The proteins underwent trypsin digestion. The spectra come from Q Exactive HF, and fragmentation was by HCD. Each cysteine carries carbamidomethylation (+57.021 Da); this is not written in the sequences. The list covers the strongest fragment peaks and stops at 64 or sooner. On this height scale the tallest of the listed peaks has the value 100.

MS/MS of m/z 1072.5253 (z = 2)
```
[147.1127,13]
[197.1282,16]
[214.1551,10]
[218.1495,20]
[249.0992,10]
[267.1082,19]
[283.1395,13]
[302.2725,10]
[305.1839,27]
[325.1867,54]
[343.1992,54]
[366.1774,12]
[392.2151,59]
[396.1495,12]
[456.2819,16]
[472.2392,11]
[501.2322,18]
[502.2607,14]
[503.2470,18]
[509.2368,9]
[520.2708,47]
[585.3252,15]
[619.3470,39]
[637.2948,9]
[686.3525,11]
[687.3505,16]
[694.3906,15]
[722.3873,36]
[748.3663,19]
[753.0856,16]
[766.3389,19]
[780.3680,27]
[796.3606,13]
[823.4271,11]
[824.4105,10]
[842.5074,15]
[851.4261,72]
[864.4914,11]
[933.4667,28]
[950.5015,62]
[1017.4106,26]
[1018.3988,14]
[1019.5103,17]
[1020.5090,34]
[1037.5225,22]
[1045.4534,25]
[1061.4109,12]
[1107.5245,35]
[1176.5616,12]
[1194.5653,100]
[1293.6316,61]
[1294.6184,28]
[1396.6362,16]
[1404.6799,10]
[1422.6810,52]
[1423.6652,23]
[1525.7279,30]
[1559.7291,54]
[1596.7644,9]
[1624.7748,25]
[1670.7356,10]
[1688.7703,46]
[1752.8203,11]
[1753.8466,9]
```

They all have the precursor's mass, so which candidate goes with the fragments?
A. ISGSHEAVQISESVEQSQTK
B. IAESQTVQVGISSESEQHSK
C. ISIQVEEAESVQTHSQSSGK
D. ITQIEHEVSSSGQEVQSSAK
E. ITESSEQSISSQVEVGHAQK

D fits best. Matching the b and y ions to the spectrum gives 1 for A, 1 for B, 1 for C, 25 for D and 1 for E.

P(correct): 99%
Labelled peaks: y1 (147.1127) | b2-H2O (197.1282) | y2 (218.1495) | internal EH-H2O (249.0992) | internal EH (267.1082) | y3 (305.1839) | b3-H2O (325.1867) | b3 (343.1992) | internal HEV (366.1774) | y4 (392.2151) | internal EHE (396.1495) | b4 (456.2819) | internal TQIE (472.2392) | y5-H2O (502.2607) | y5-NH3 (503.2470) | internal IEHE (509.2368) | y5 (520.2708) | b5 (585.3252) | y6 (619.3470) | a6 (694.3906) | b6 (722.3873) | y15^2+ (780.3680) | a7 (823.4271) | b7 (851.4261) | y9 (933.4667) | b8 (950.5015) | b9-H2O (1019.5103) | y10 (1020.5090) | b9 (1037.5225) | y11 (1107.5245) | y12-H2O (1176.5616) | y12 (1194.5653) | y13 (1293.6316) | y14-H2O (1404.6799) | y14 (1422.6810) | b14 (1525.7279) | y15 (1559.7291) | b15 (1624.7748) | y16-H2O (1670.7356) | y16 (1688.7703) | b16 (1752.8203)